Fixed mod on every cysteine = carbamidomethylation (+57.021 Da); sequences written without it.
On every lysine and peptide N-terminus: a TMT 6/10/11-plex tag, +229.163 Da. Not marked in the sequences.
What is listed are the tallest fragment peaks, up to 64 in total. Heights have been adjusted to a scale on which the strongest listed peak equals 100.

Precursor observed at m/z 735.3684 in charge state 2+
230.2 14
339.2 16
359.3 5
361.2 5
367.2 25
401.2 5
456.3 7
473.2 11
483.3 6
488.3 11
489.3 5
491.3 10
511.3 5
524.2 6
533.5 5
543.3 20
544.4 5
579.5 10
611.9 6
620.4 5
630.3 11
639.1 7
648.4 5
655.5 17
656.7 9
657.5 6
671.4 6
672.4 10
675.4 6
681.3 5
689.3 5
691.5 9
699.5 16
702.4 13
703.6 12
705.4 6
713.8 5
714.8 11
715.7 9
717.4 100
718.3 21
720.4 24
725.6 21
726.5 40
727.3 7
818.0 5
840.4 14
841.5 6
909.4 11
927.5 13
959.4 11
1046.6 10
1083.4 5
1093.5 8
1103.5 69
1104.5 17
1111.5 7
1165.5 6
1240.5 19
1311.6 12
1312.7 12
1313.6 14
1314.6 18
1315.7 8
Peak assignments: 339.2: a1, 359.3: y3, 367.2: b1, 483.3: a3, 511.3: b3, 543.3: y5, 544.4: y5 13C, 630.3: y6, 648.4: b12(2+), 726.5: prec-H2O(2+), 840.4: b7, 841.5: b7 13C, 909.4: b8-H2O, 927.5: b8, 959.4: y10, 1046.6: y11, 1083.4: a10, 1093.5: b10-H2O, 1103.5: y12, 1104.5: y12 13C, 1111.5: b10
Top hit: HGSGSGQSPSPSR (confidence 0.99)
Modifications: only the fixed ones
Molecular formula: C56[13C]4H97N20[15N]O22
Calculated monoisotopic mass: 1468.7222 Da
Precursor error: +0.1 ppm
Intensity explained: 37%
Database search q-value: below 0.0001
Source protein: Hornerin (HRNR, Q86YZ3)
Species: Homo sapiens
Observed mass: 1468.722 Da
Stretches of unproven order: G4-Q7, P9-S10, P11-S12

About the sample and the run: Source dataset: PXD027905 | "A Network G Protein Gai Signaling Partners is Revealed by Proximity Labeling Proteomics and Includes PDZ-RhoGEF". The material is from Homo sapiens. The digest was prepared with trypsin. The mass spectrometer used was Orbitrap Fusion, with CID as the fragmentation method. Fragment masses are of low resolution, good to about 0.5 m/z.